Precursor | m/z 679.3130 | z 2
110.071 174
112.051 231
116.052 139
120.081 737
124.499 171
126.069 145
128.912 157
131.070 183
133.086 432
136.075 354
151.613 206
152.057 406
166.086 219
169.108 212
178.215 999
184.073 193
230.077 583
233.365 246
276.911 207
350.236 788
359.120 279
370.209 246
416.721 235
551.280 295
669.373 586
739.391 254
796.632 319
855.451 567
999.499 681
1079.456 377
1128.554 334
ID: DNEGSWFRSLF
Estimated confidence: 99%
Modifications: none
Calculated monoisotopic mass: 1356.6099 Da
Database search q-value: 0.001
Protein: Protein NipSnap homolog 1 (NIPSNAP1, Q9BPW8)
Measured neutral mass: 1356.611 Da
Assignments:
110.071 174 none
112.051 231 none
116.052 139 none
120.081 737 imm F
124.499 171 none
126.069 145 none
128.912 157 none
131.070 183 none
133.086 432 none
136.075 354 none
151.613 206 none
152.057 406 none
166.086 219 y1
169.108 212 none
178.215 999 none
184.073 193 none
230.077 583 b2
233.365 246 none
276.911 207 none
350.236 788 none
359.120 279 b3
370.209 246 none
416.721 235 none
551.280 295 none
669.373 586 y5
739.391 254 none
796.632 319 none
855.451 567 y6
999.499 681 y8
1079.456 377 b9
1128.554 334 y9

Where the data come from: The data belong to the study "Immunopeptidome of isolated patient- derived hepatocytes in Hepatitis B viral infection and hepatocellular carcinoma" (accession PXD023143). Sample source (organism): Homo sapiens. Experimental condition: extract: HLA-I bound peptides (immunoprecipitation). The workflow contained no protease digestion step. Run on Orbitrap Fusion Lumos, fragmented with HCD.